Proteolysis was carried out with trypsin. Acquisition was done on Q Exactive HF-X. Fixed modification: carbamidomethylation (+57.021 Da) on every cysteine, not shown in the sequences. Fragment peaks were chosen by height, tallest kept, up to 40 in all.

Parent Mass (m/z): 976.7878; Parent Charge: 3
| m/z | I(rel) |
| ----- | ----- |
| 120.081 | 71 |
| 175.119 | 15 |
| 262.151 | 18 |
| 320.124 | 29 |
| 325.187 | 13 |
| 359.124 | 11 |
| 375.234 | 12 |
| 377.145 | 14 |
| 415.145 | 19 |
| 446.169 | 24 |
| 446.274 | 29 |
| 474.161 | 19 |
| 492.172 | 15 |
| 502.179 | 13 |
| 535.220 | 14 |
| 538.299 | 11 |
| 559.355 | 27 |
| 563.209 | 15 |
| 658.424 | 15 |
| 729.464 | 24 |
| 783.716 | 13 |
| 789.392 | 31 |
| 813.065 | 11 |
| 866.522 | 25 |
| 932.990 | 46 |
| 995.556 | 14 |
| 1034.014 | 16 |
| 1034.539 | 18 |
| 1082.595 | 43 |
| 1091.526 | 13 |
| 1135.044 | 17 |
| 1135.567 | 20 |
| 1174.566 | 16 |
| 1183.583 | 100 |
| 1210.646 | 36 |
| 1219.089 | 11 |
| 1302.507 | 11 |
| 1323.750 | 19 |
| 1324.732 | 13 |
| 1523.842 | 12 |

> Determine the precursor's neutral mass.
Computed: 2927.342 Da. Method: (m/z − 1.00728) × 3.

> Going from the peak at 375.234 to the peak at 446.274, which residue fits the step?
With a residue mass of 71.037, alanine (A) matches the gap of 71.040.

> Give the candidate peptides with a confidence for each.
DGFGDAPSDDSPDESLLQSEHAVLALSR, 0.99

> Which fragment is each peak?
175.119 (y(1)), 262.151 (y(2)), 375.234 (y(3)), 446.274 (y(4)), 559.355 (y(5)), 658.424 (y(6)), 729.464 (y(7)), 866.522 (y(8)), 995.556 (y(9)), 1082.595 (y(10)), 1210.646 (y(11)), 1323.750 (y(12)), 1523.842 (y(14)), 932.990 (y(17)^2+), 1034.014 (y(19)^2+), 1091.526 (y(20)^2+), 1135.044 (y(21)^2+), 1183.583 (y(22)^2+), 1219.089 (y(23)^2+), 320.124 (b(3)), 377.145 (b(4)), 492.172 (b(5)), 563.209 (b(6)), 1174.566 (y(22)-H2O^2+), 474.161 (b(5)-H2O), 415.145 (PSDD internal), 502.179 (PSDDS internal), 120.081 (imm F)

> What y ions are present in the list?
y1, y2, y3, y4, y5, y6, y7, y8, y9, y10, y11, y12, y14, y17, y19, y20, y21, y22 and y23.

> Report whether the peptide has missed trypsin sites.
No site was missed.